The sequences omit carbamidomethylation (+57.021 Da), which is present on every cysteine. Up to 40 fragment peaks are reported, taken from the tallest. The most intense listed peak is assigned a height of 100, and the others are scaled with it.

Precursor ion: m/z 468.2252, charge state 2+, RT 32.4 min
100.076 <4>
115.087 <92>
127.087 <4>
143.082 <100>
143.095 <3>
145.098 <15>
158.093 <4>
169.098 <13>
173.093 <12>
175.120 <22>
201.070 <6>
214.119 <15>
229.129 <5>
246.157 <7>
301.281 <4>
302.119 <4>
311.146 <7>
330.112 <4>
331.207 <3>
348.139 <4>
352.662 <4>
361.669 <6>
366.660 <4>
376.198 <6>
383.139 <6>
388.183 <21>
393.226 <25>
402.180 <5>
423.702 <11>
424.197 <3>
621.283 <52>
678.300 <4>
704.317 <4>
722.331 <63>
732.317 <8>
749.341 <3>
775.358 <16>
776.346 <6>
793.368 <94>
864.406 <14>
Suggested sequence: AAAE(-h2o)YLCR
Assignment confidence: 85%
Monoisotopic mass: 934.4331 Da
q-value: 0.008
Protein match: Transcription factor AP-2-epsilon (TFAP2E, Q6VUC0)
Position in protein: 323-330
Taxon: Homo sapiens
Residues whose order the peaks leave open: E4-C7
Explained peaks: a2+ 115.087 | b2+ 143.082 | y1-NH3+ 158.093 | y1+ 175.120 | b3+ 214.119 | y5-H2O++ 352.662 | y5++ 361.669 | y6-H2O++ 388.183 | y7-H2O++ 423.702 | y7-NH3++ 424.197 | y5-H2O+ 704.317 | y5+ 722.331 | y6-H2O+ 775.358 | y6-NH3+ 776.346 | y6+ 793.368 | y7+ 864.406

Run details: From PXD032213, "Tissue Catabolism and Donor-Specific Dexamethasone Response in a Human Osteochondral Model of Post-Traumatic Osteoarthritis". Derived from Homo sapiens. Experimental condition: material: articular cartilage; clinical group: normal (Collins grade 0-1); treatment: no treatment; time: 21 days culture; medium: low-glucose phenol red-free DMEM. Protein digestion was performed with trypsin. MS/MS on Q Exactive HF-X, fragmentation by HCD.